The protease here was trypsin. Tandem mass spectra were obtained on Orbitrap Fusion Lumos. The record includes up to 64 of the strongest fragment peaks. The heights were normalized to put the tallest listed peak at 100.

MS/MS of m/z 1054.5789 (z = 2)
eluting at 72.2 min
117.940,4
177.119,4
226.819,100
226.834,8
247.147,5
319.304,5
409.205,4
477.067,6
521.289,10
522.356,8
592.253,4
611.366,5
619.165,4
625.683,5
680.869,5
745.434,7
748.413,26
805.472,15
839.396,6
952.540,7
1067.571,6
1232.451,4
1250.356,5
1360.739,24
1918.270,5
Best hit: [TMTpro]-TDLNPPVDFPADAK[TMTpro] [probable, 90%]
Modified residues: a TMTpro tag on the N-terminus and a TMTpro tag on K14
Precursor error: -0.7 ppm
Backbone bonds with an ion: 6 of 13
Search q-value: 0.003
Observed mass: 2107.143 Da
Peak assignments: internal PPVD (409.205); b2 (521.289); y2 (522.356); y10 2+ (680.869); b4 (748.413); y5 (805.472); y6 (952.540); y7 (1067.571); y10 (1360.739)